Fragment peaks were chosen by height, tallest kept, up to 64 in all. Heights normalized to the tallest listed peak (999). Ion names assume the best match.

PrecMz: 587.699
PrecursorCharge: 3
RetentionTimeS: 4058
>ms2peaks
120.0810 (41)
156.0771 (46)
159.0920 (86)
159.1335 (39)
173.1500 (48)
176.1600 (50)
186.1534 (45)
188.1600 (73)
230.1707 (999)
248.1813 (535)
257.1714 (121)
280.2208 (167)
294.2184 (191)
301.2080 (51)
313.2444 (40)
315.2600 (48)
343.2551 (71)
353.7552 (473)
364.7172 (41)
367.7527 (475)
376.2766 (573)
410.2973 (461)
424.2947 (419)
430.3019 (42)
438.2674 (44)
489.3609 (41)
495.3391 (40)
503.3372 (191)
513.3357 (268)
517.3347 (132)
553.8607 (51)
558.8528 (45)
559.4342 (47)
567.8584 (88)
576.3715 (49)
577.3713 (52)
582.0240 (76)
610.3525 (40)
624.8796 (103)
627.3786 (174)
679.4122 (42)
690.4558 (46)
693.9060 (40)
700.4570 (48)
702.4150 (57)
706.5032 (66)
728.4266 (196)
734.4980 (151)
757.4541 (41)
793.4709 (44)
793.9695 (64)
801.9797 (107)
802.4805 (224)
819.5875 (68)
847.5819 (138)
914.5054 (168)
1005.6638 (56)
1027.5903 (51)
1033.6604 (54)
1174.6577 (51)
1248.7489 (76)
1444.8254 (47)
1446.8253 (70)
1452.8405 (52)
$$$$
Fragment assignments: y1 376.2766, y2 513.3357, y2++ 257.1714, y3 627.3786, y4 728.4266, y4++ 364.7172, y5 914.5054, y6 1027.5903, y7 1174.6577, b1++ 294.2184, b2 734.4980, b2++ 367.7527, b3 847.5819, b3++ 424.2947, b4 1033.6604, b4++ 517.3347, b5++ 567.8584, b6 1248.7489, b6++ 624.8796, y3-NH3 610.3525, b5-H2O++ 558.8528, a1 559.4342, a2 706.5032, a3 819.5875, a4 1005.6638, precursor-NH3+++ 582.0240, imm F 120.0810, imm W 159.0920, tag ion 230.1707
Candidates, best first:
1. (tmt)-K(tmt)FIWTNHK(tmt) (0.99)
PTMs: a TMT 6/10/11-plex tag on the N-terminus, a TMT 6/10/11-plex tag on K1 and a TMT 6/10/11-plex tag on K8
Matched intensity: 59%
Backbone bonds with an ion: 7 of 7
Species: Mus musculus
Residues whose order the peaks leave open: none

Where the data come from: Organism of origin: Mus musculus. The sample: material: spinal cord, Triton X-100 insoluble fraction; extract: 0.5% Triton X-100 insoluble fraction. The protease here was trypsin. What were the spectra measured on? Orbitrap Fusion Lumos.